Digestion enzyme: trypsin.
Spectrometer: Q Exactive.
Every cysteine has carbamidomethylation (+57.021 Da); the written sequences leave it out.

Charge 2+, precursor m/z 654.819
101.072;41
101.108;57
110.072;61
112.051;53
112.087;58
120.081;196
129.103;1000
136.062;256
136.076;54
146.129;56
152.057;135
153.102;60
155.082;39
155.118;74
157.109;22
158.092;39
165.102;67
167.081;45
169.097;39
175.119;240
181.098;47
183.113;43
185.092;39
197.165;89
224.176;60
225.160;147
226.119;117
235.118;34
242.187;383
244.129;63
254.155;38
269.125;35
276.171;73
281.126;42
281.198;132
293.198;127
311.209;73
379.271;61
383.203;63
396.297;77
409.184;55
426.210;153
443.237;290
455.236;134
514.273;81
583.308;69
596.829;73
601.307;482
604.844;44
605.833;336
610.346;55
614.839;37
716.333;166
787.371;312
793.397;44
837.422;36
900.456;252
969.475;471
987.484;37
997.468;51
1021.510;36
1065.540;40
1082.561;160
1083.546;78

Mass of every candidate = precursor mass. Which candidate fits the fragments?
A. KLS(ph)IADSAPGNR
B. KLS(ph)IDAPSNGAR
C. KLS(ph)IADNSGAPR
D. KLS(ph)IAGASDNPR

The answer is A, KLS(ph)IADSAPGNR.

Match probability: 0.99
Peak annotations:
601.31 y6
969.48 y10-H3PO4
242.19 b2
605.83 p-H3PO4²⁺
787.37 y8
443.24 y4
900.46 y9
175.12 y1
716.33 y7
1082.56 y11-H3PO4
426.21 y4-NH3
225.16 b2-NH3
226.12 internal-APG
514.27 y5
311.21 b3-H3PO4
224.18 b2-H2O
112.09 R-NH3 immonium
101.11 a1
409.18 b3
155.08 internal-PG
158.09 y1-NH3
169.10 internal-AP
269.13 internal-PGN
157.11 y1-H2O